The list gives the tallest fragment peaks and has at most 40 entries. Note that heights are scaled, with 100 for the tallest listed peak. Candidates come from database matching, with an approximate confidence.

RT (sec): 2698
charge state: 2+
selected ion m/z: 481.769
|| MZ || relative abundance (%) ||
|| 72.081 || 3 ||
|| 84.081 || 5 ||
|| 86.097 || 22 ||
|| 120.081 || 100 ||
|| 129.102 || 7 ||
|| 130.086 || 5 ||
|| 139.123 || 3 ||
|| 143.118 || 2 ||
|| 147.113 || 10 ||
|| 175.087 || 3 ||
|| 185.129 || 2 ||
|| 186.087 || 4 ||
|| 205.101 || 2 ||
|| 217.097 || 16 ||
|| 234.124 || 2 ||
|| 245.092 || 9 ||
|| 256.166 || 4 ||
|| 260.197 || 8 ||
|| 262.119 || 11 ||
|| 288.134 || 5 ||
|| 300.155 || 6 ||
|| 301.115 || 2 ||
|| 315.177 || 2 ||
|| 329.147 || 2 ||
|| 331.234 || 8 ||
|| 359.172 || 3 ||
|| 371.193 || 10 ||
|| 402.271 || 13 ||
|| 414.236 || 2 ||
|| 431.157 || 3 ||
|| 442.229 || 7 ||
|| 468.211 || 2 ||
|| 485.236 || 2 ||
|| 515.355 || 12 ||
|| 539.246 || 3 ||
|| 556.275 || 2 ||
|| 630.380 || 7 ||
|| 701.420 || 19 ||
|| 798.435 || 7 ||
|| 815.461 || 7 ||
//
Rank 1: FNADIAALK, probability 99%
Modifications: none | Explained intensity: 83% | Backbone bonds with an ion: 8 of 8 | Precursor neutral mass: 961.523 Da
Fragment annotation:
| m/z | ion |
|---|---|
| 84.08 | Imm-K-NH3 |
| 86.10 | Imm-L/I |
| 120.08 | Imm-F |
| 129.10 | y1-H2O |
| 130.09 | y1-NH3 |
| 147.11 | y1 |
| 185.13 | int(IA) |
| 186.09 | int(NA) |
| 234.12 | a2 |
| 245.09 | b2-NH3 |
| 256.17 | int(IAA) |
| 260.20 | y2 |
| 262.12 | b2 |
| 300.16 | int(ADI) |
| 301.12 | int(NAD) |
| 331.23 | y3 |
| 371.19 | int(ADIA) |
| 402.27 | y4 |
| 431.16 | b4-NH3 |
| 515.36 | y5 |
| 630.38 | y6 |
| 701.42 | y7 |
| 798.44 | y8-NH3 |
| 815.46 | y8 |

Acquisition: The sample was sourced from Schistosoma mansoni. Sample details: material: esophageal fragment; time: adult, 45 days after mouse infection. The enzyme used for digestion was trypsin.